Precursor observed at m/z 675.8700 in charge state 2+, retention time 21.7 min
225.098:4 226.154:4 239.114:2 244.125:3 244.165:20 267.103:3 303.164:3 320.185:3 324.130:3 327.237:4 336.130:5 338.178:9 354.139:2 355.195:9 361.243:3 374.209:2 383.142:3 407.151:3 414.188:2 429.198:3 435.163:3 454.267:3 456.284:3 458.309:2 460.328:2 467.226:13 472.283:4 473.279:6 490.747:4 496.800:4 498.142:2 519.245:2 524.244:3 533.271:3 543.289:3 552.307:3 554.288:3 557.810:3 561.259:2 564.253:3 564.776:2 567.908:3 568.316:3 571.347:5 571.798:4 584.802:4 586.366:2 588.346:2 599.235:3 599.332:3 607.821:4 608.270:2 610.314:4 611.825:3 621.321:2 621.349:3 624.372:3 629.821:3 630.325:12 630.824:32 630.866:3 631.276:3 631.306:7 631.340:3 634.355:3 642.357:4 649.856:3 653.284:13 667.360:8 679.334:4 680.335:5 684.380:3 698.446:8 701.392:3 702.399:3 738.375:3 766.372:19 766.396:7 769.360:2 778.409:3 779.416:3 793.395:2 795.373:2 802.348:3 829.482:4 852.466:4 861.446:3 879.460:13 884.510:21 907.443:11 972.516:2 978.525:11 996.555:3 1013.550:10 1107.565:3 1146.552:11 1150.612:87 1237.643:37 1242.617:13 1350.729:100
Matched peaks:
225.098 internal-SH
226.154 y2-18
244.165 y2
324.130 internal-HEG
336.130 internal-SHE-18
338.178 b3
354.139 internal-SHE
355.195 y3-18
429.198 internal-EGEI
454.267 y4-18
467.226 b4
472.283 y4
524.244 b5
554.288 b10^2+
610.314 y11-18^2+
653.284 b6
667.360 precursor-17^2+
698.446 y6
738.375 a7
766.372 b7
861.446 b8-18
879.460 b8
884.510 y8
978.525 b9
1013.550 y9
1107.565 b10
1150.612 y10
1237.643 y11
1350.729 precursor
Candidate peptides:
1. LSHEGEIIVEPK	0.99
Modifications: none | Molecular formula: C60H99N15O20 | Theoretical neutral mass: 1349.7191 Da | Precursor mass error: +4.7 ppm | Explained intensity: 60% | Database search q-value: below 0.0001 | Protein's organism: Brucella abortus | Observed mass: 1349.725 Da | Residues the ladder does not order: P11-K12

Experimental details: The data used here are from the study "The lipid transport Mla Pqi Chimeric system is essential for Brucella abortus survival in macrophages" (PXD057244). The sample material stems from Brucella abortus. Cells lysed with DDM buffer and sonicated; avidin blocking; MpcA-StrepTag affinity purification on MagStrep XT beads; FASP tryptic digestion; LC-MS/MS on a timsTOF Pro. Digestion protease: trypsin. Acquired on timsTOF Pro.